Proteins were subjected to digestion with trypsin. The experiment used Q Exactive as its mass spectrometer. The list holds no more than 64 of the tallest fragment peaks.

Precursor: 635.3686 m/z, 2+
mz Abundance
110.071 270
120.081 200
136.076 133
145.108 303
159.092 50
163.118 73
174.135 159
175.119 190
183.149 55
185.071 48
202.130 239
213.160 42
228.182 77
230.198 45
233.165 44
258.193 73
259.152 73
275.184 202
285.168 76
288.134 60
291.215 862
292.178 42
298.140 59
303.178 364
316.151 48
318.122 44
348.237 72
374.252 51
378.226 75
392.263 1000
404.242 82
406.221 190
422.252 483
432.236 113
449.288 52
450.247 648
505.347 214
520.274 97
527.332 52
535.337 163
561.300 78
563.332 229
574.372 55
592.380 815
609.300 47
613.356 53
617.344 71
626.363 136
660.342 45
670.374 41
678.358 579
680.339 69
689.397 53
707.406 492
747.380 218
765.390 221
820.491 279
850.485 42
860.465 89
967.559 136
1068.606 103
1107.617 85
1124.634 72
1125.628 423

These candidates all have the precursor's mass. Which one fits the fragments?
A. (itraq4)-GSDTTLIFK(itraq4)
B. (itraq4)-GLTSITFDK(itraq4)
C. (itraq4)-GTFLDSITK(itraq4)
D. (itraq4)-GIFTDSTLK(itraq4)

Choice C ((itraq4)-GTFLDSITK(itraq4)).

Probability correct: 99%
Explained peaks:
y1	291.215
y2	392.263
y3	505.347
y4	592.380
y5	707.406
y6	820.491
y7	967.559
y8	1068.606
b1	202.130
b2	303.178
b3	450.247
b4	563.332
b5	678.358
b6	765.390
y2-H2O	374.252
y4-H2O	574.372
y5-H2O	689.397
b2-H2O	285.168
b3-H2O	432.236
b5-H2O	660.342
b6-H2O	747.380
b7-H2O	860.465
a1	174.135
a2	275.184
a3	422.252
a4	535.337
precursor-H2O 2+	626.363
int. LDS-H2O	298.140
int. LDS	316.151
immonium F	120.081
tag ion	145.108